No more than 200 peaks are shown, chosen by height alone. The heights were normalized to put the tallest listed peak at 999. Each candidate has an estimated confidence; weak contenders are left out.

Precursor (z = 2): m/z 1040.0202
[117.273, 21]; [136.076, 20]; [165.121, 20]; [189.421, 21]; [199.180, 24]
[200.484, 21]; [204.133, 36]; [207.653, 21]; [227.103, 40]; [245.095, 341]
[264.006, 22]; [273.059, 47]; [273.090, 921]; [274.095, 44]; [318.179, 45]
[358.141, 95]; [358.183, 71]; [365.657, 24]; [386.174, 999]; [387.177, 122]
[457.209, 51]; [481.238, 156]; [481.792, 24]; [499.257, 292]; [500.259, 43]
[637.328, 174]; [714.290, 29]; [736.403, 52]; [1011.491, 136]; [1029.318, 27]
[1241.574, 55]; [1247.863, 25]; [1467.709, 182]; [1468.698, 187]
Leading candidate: [Delta:H(2)C(2)]-DMIILPEMVGSMVGVYNGK, 85%
Modified residues: an acetaldehyde adduct on the N-terminus | Calculated mass: 2078.0250 Da | Matched intensity: 87% | Bond coverage: 10 of 18 | Protein match: Small ribosomal subunit protein uS19 (RPS15, P62841) | Protein's organism: Homo sapiens | Precursor neutral mass: 2078.026 Da
Peak labels:
204.133 y2 +GK
318.179 y3 +N
481.238 y4 +Y
637.328 y6 +GV
736.403 y7 +V
1011.491 y10 +GSM
1467.709 y14
273.090 b2 +[Delta:H(2)C(2)]-DM
386.174 b3 +I
499.257 b4 +I
245.095 a2
358.183 a3
227.103 int(PE)
358.141 int(PEM)
457.209 int(PEMV)
136.076 immonium Y
274.095 b2 13C
387.177 b3 13C
500.259 b4 13C

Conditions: The sample is from Homo sapiens. Sample conditions: run type: fraction series; material: kidney cortex biopsy, pooled; fraction: gel slice 21. The digesting enzyme was trypsin. MS instrument: Q Exactive HF.